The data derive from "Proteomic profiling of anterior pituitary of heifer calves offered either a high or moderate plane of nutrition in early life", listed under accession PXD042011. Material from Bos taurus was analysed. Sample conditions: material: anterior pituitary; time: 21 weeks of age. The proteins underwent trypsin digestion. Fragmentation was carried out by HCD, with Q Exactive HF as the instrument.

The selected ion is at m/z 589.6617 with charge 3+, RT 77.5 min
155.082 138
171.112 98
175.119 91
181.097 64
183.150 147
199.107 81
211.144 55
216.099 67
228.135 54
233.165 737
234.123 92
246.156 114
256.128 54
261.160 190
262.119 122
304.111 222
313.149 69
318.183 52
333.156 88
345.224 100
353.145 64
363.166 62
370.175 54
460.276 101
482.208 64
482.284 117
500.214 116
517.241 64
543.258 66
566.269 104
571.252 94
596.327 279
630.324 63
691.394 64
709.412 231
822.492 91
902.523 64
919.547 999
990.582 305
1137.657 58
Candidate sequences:
1) LFGPTNFAPIINHVAR	99%
Modified residues: none
Formula: C83H127N23O20
Explained intensity: 85%
Bond coverage: 12 of 15
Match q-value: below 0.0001
Protein: Copine-1 (CPNE1, Q08DB4)
Observed mass: 1765.963 Da
Peak identities:
155.082 internal GP
171.112 internal VA
175.119 y1
181.097 internal PT-H2O
183.150 internal PI-CO
199.107 internal PT
211.144 internal PI
216.099 internal TN
228.135 internal IN
233.165 a2
234.123 internal NF-CO
246.156 y2
256.128 internal GPT
261.160 b2
262.119 internal NF
313.149 internal PTN
318.183 b3
333.156 internal NFA
345.224 y3
363.166 internal TNF
370.175 internal GPTN
460.276 y8^2
482.284 y4
596.327 y5
630.324 b6
709.412 y6
822.492 y7
902.523 y8-NH3
919.547 y8
990.582 y9
1137.657 y10